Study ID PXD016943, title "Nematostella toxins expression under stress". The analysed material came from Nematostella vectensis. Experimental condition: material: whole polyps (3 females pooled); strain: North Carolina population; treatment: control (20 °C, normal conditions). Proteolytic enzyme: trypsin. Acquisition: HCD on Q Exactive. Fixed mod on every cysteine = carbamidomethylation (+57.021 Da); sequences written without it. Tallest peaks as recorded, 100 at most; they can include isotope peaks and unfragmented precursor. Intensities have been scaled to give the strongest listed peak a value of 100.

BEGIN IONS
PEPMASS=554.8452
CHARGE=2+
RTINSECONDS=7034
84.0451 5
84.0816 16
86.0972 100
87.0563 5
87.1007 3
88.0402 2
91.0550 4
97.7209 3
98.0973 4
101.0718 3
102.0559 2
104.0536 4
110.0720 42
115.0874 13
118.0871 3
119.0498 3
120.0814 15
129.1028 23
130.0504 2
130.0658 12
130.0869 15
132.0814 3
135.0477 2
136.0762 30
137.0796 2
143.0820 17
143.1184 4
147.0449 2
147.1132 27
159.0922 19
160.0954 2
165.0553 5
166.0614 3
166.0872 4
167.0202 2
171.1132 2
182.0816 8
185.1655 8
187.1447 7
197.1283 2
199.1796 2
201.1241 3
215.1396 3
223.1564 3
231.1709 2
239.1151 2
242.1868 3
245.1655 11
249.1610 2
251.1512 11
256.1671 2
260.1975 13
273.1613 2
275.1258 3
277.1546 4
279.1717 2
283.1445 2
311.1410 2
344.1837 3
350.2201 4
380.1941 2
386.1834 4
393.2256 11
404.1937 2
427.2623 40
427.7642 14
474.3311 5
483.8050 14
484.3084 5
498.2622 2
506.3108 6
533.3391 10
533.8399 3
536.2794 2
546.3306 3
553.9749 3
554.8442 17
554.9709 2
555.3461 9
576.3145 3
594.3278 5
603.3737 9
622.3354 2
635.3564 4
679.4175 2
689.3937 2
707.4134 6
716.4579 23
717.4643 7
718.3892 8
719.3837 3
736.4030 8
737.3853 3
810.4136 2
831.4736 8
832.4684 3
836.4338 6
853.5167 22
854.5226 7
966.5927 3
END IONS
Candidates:
1) [+43.0058]-VIHLETLLK: 90%
Modifications: carbamylation on the N-terminus
Theoretical neutral mass: 1107.6652 Da
Error: +9.6 ppm
Bond coverage: 8 of 8
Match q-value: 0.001
Marked peaks: 86.10: imm L/I, 110.07: imm H, 427.26: y7++, 147.11: y1+, 129.10: y1-H2O+, 716.46: y6+, 853.52: y7+, 143.08: b1+, 554.84: parent++, 84.08: imm K-NH3, 130.09: y1-NH3+, 427.76: y7++ M+1, 483.81: y8++, 115.09: a1+, 260.20: y2+, 393.23: b3+, 251.15: int IH, 555.35: parent++ M+1, 603.37: y5+, 736.40: b6+, 718.39: b6-H2O+, 831.47: b7-H2O+, 187.14: int TL-CO, 854.52: y7+ M+1, 717.46: y6+ M+1, 506.31: b4+, 484.31: y8++ M+1, 474.33: y4+, 84.05: imm E-H2O, 635.36: b5+, 350.22: y6-NH3++, 215.14: int TL, 223.16: int IH-CO, 966.59: y8+, 344.18: int LET, 87.10: imm L/I M+1, 242.19: y2-H2O+, 546.33: parent-NH3++, 256.17: b2+, 102.06: imm E, 380.19: int HLE, 197.13: int TL-H2O